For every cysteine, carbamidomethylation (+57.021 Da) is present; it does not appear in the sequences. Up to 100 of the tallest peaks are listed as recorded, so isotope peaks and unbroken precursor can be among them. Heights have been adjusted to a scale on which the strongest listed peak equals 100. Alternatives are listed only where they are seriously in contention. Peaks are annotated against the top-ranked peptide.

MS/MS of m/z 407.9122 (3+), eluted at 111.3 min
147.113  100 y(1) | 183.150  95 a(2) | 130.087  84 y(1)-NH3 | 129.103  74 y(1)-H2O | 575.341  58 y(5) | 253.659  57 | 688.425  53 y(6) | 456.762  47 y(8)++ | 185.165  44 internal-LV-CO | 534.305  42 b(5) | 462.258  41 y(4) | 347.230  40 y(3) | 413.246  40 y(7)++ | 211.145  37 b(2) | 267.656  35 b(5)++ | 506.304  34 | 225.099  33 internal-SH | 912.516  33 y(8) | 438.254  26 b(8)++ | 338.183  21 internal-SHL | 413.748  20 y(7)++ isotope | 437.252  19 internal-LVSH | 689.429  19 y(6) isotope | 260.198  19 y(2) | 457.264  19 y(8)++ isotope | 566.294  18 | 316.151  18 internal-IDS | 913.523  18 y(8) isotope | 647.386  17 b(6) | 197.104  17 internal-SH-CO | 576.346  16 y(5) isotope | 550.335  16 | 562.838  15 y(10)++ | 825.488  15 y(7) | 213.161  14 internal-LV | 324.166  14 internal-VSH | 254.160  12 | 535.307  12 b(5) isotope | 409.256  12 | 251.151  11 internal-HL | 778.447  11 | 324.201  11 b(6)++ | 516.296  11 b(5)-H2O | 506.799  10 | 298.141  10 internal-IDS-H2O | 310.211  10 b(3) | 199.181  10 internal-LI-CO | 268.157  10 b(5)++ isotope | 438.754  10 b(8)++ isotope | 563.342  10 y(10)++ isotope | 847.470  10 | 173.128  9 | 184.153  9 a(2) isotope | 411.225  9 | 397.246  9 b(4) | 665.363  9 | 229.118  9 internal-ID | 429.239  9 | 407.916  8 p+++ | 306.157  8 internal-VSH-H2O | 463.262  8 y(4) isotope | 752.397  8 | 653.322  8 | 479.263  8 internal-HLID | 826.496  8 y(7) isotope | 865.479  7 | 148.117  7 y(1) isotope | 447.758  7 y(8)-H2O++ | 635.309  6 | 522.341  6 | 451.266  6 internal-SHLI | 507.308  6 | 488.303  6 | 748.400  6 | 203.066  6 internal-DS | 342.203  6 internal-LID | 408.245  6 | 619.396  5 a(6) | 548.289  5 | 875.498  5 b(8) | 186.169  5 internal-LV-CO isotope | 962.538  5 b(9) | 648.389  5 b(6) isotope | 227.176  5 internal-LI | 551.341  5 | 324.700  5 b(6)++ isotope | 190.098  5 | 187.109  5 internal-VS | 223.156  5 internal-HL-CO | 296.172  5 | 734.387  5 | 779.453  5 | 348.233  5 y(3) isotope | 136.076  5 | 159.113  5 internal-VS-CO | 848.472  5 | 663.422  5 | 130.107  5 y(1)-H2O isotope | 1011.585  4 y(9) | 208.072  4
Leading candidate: PLVSHLIDSLK
ID confidence: 99%
Mods: none
Elemental formula: C56H96N14O16
Precursor mass error: +1.6 ppm
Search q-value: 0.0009
Precursor neutral mass: 1220.715 Da

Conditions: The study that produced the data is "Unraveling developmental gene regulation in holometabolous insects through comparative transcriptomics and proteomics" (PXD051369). This sample is of Bombyx mori origin. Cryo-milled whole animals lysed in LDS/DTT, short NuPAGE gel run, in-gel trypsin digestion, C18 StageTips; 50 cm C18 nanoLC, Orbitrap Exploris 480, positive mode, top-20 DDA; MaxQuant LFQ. Sample details: material: whole animal; time: pupa, day 3 post-pupation; stage: pupa. Digestion was done with trypsin. These are HCD spectra acquired on Orbitrap Exploris 480.